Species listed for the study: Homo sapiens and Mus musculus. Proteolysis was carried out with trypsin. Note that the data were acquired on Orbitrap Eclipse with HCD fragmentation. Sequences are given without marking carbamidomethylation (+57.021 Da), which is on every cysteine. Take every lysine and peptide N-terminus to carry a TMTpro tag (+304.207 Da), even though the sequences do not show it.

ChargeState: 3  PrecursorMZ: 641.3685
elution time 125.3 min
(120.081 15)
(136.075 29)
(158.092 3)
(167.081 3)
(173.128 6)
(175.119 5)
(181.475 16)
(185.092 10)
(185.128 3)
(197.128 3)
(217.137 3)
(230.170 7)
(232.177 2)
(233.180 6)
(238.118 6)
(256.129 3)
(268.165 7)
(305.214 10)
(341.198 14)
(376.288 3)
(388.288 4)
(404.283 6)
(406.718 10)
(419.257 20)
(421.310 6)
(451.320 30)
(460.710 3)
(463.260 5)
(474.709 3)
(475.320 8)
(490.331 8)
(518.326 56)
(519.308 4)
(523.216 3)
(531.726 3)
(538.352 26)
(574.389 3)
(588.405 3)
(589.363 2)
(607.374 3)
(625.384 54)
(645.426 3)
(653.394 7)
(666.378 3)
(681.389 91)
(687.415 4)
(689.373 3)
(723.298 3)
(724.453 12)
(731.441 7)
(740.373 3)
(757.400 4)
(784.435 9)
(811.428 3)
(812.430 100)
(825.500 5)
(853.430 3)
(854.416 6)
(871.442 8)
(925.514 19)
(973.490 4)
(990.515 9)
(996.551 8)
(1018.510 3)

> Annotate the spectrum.
451.320 y1
538.352 y2
625.384 y3
724.453 y4
825.500 y5
419.257 b1
518.326 b2
681.389 b3
812.430 b4
925.514 b5
996.551 b6
607.374 y3-18
490.331 a2
653.394 a3
784.435 a4
185.128 internal LA
136.075 Y immonium
305.214 cleaved tag

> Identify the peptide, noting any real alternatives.
* NVYMLATTVSSK (confident, 99%)

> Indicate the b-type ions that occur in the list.
b1, b2, b3, b4, b5 and b6.

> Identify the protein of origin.
Glucose 1,6-bisphosphate synthase (PGM2L1, Q6PCE3, Homo sapiens), residues 381 to 392; it is shared, with other genes numbering 1.

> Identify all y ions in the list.
y1, y2, y3, y4 and y5.

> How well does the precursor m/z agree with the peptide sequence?
The calculated m/z comes out at 641.3686, for an error of -0.2 ppm.